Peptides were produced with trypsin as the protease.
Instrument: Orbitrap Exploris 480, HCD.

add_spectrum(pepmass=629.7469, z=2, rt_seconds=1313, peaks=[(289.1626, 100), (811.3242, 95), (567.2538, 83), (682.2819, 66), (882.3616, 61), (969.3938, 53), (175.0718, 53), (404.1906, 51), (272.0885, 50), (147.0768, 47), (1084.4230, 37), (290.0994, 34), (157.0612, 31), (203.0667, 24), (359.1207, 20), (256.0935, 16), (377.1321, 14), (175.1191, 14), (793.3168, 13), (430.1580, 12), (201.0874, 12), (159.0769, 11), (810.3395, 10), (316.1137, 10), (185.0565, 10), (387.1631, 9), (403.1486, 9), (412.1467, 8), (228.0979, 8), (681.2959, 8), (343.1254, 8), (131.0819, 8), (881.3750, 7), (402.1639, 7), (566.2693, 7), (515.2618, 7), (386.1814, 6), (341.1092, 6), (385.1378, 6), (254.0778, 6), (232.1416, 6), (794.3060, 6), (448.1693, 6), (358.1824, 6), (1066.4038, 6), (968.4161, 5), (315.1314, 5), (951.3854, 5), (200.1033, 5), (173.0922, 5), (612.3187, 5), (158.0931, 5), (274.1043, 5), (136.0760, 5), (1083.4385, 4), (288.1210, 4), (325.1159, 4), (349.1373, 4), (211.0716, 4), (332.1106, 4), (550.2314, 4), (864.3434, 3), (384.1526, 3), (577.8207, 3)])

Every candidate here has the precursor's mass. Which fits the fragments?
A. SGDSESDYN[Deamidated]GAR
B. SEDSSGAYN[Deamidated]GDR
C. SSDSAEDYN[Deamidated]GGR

C, sequence SSDSAEDYN[Deamidated]GGR. Matched b and y ions stand at 1 for A, 2 for B and 14 for C.

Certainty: 99%
Fragment assignments:
- SA-CO internal, 131.0819
- immonium Y, 136.0760
- a(2)+, 147.0768
- b(2)-H2O+, 157.0612
- y(1)-NH3+, 158.0931
- SA internal, 159.0769
- AE-CO internal, 173.0922
- b(2)+, 175.0718
- y(1)+, 175.1191
- SD-H2O internal, 185.0565
- AE internal, 201.0874
- SD internal, 203.0667
- y(2)+, 232.1416
- DSA-H2O internal, 256.0935
- b(3)-H2O+, 272.0885
- DSA internal, 274.1043
- SAE internal, 288.1210
- y(3)+, 289.1626
- b(3)+, 290.0994
- AED internal, 316.1137
- a(4)+, 349.1373
- b(4)-H2O+, 359.1207
- b(4)+, 377.1321
- y(4)-H2O+, 386.1814
- y(4)-NH3+, 387.1631
- DSAE internal, 403.1486
- y(4)+, 404.1906
- b(5)-H2O+, 430.1580
- b(5)+, 448.1693
- y(5)-NH3+, 550.2314
- y(5)+, 567.2538
- y(6)+, 682.2819
- y(7)-H2O+, 793.3168
- y(7)+, 811.3242
- y(8)-H2O+, 864.3434
- y(8)+, 882.3616
- y(9)-H2O+, 951.3854
- y(9)+, 969.3938
- y(10)-H2O+, 1066.4038
- y(10)+, 1084.4230